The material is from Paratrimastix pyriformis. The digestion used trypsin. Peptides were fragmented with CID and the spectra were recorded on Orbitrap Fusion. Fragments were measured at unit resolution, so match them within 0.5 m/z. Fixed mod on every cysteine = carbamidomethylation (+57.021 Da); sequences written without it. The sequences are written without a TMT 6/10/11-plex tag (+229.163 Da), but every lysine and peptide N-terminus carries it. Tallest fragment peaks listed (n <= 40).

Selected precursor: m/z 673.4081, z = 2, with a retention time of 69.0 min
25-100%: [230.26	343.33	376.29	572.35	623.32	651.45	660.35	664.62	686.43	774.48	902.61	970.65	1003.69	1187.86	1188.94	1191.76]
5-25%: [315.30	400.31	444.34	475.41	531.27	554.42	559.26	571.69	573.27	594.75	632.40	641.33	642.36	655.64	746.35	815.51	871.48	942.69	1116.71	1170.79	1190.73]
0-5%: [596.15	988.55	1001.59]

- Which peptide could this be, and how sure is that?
  ITSENPVK, 0.99

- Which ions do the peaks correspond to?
  1003.69 y7 | 572.35 y3 | 774.48 b5 | 664.62 p-H2O^2+ | 376.29 y1 | 660.35 b4 | 970.65 b7 | 686.43 y4 | 343.33 b1 | 902.61 y6 | 315.30 a1 | 444.34 b2 | 531.27 b3 | 815.51 y5 | 871.48 b6 | 642.36 b4-H2O | 632.40 a4 | 746.35 a5 | 475.41 y2 | 573.27 y3 13C | 554.42 y3-H2O